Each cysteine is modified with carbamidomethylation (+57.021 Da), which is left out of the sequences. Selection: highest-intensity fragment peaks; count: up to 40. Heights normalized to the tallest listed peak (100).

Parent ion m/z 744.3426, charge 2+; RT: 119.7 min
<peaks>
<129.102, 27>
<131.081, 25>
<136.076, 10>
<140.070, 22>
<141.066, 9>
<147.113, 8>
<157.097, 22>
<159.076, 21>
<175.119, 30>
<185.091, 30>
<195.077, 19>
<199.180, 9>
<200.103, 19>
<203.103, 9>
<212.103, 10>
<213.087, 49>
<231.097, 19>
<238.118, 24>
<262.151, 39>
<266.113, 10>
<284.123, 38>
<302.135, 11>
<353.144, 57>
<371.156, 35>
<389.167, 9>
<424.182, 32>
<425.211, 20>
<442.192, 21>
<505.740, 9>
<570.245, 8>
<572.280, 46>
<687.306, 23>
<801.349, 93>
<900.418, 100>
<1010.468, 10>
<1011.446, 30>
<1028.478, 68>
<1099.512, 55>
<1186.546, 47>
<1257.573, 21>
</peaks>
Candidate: ETASAQVNDFYSR (confident, 99%)
Mass error: +1.2 ppm | Intensity explained: 76% | Bond coverage: 11 of 12 | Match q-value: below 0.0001 | Stretches of unproven order: E1-T2
Fragment ions: 900.418 is y7; 801.349 is y6; 1028.478 is y8; 1099.512 is y9; 213.087 is b2-H2O; 1186.546 is y10; 572.280 is y4; 262.151 is y2; 284.123 is b3-H2O; 371.156 is b4-H2O; 175.119 is y1; 1011.446 is y8-NH3; 131.081 is int(AS-CO); 687.306 is y5; 442.192 is b5-H2O; 159.076 is int(AS); 1257.573 is y11; 425.211 is y3; 200.103 is int(AQ); 231.097 is b2; 302.135 is b3; 136.076 is Imm-Y; 1010.468 is y8-H2O; 203.103 is a2; 389.167 is b4; 505.740 is y8-H2O^2; 141.066 is int(AS-H2O); 570.245 is b6-H2O

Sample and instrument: Source organism: Trichoplax sp. H2. Sample conditions: material: whole animals. Digestion was done with trypsin. Instrument: Q Exactive (fragmentation by HCD).